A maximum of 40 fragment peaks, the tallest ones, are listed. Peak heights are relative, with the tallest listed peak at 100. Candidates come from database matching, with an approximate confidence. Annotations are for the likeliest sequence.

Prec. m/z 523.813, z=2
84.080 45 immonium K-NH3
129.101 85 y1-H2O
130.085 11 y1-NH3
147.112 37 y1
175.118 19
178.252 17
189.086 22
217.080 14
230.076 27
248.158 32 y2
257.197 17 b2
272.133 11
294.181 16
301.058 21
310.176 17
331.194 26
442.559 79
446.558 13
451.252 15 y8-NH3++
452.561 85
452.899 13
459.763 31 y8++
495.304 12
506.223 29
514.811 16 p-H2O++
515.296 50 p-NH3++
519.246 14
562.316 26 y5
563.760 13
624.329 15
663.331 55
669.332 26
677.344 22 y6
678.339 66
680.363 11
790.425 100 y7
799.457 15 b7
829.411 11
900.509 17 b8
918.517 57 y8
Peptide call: KKLDSNITK, probability 99%
Mods: none
Calculated monoisotopic mass: 1045.6132 Da
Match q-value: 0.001
Measured neutral mass: 1045.611 Da
Residues the ladder does not order: S5-I7

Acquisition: Conditions of this sample: organism: Saccharomyces cerevisiae. The protease used was trypsin. Precursor fragmentation: HCD.